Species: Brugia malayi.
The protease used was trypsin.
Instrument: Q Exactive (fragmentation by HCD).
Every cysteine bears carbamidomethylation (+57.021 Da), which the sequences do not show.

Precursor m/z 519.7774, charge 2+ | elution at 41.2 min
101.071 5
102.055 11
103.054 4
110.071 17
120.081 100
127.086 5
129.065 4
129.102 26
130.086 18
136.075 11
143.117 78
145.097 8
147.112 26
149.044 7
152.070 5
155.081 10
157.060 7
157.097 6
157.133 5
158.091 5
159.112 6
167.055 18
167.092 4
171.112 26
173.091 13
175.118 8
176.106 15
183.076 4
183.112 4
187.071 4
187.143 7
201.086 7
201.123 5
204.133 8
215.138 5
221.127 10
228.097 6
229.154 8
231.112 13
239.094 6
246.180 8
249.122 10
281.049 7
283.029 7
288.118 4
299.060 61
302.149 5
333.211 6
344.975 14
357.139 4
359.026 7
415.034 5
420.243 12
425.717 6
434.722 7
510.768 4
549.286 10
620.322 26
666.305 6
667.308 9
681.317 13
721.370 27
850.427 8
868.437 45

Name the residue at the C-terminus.
Lysine (K)

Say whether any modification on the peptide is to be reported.
No modification to report.

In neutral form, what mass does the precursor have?
1037.540 Da, i.e. (m/z − 1.00728) × 2.

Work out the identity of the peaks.
147.112: y1 +K, 246.180: y2 +V, 333.211: y3 +S, 420.243: y4 +S, 549.286: y5 +E, 620.322: y6 +A, 721.370: y7 +T, 868.437: y8 +F, 434.722: y8 2+, 171.112: b2 +AV, 129.102: y1-H2O, 130.086: y1-NH3, 229.154: y2-NH3, 302.149: y6-NH3 2+, 850.427: y8-H2O, 425.717: y8-H2O 2+, 143.117: a2, 510.768: parent-H2O 2+, 145.097: int. TA-CO, 155.081: int. TA-H2O, 173.091: int. TA, 183.076: int. AE-H2O, 201.086: int. AE, 221.127: int. FT-CO, 231.112: int. FT-H2O, 249.122: int. FT, 288.118: int. AES, 102.055: E immonium, 120.081: F immonium

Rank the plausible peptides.
AVFTAESSVK (prob. 0.99)